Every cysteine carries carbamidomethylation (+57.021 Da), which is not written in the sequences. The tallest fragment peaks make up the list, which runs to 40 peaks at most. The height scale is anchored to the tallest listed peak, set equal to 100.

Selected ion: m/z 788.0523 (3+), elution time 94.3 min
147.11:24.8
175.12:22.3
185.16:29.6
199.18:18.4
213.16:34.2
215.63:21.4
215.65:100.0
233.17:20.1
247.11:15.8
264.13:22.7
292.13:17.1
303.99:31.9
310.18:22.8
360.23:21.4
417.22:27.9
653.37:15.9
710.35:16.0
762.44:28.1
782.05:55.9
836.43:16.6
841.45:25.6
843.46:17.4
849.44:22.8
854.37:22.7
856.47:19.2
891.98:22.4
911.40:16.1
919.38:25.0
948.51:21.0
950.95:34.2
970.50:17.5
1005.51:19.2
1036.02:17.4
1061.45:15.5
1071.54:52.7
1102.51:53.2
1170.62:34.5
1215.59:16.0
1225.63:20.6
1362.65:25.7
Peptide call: QYGITEEEEIVTESTHLIDR (90%)
Mods: none | Formula: C101H160N26O39 | Calculated mass: 2361.1336 Da | Mass error: +0.6 ppm | Share of listed intensity explained: 31% | Bond coverage: 8 of 19 | Species: Bos taurus | Stretches of unproven order: Q1-Y2, G3-I4, T5-I10, S14-T15, H16-D19
Fragment assignments:
175.12 → y1
264.13 → a2
292.13 → b2
653.37 → y5
782.05 → precursor-H2O+++
841.45 → y7
950.95 → y16++
970.50 → y8
1036.02 → y18++
1061.45 → b9-H2O
1071.54 → y9
1170.62 → y10

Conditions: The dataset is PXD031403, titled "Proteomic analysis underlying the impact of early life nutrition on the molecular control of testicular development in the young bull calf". The sample was taken from Bos taurus. Sample details: material: testes parenchyma. The proteins were cleaved with trypsin. The measurements used Q Exactive as the mass spectrometer and HCD for fragmentation.